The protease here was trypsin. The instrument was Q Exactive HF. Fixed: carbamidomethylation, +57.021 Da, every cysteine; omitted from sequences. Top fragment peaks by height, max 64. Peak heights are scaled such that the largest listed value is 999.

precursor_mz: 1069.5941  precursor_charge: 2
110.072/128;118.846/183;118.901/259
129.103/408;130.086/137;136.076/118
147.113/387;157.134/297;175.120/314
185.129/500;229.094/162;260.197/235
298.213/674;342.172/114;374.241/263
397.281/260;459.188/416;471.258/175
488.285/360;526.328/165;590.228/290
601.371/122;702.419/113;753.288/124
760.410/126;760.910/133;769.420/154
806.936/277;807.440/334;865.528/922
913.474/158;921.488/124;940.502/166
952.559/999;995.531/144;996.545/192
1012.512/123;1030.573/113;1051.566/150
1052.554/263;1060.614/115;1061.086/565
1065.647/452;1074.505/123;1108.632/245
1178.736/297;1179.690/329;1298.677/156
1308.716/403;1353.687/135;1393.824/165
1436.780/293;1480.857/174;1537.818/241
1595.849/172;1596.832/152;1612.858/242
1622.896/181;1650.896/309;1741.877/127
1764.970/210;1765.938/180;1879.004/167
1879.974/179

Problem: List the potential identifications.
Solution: ALIVEPSRELAEQTLNNIK (confident, 99%)

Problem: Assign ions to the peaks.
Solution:
  298.213 b3
  1061.086 prec-NH3^2
  185.129 b2
  129.103 y1-H2O
  1308.716 b12
  147.113 y1
  488.285 y4
  807.440 y14^2+i
  1179.690 b11
  1650.896 b15
  157.134 a2
  1436.780 b13
  806.936 y14^2
  374.241 y3
  397.281 b4
  1108.632 b10
  1612.858 y14
  1537.818 b14
  260.197 y2
  1764.970 b16
  996.545 b18^2
  471.258 y4-NH3
  1595.849 y14-NH3
  1879.004 b17
  526.328 b5
  229.094 internal NN
  769.420 b14^2
  130.086 y1-NH3
  760.910 b14-NH3^2
  1741.877 y15
  760.410 b14-H2O^2
  601.371 y5
  1030.573 y9
  702.419 y6

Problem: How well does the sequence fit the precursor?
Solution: Calc. m/z 1069.5944, error -0.3 ppm.

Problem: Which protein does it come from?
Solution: ATP-dependent RNA helicase DDX1 (DDX1, Q92499), residues 289 to 307.

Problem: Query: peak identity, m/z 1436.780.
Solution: The ion b13 gives the peak at m/z 1436.780; it corresponds to the first 13 residues (ALIVEPSRELAEQ), charge 1+.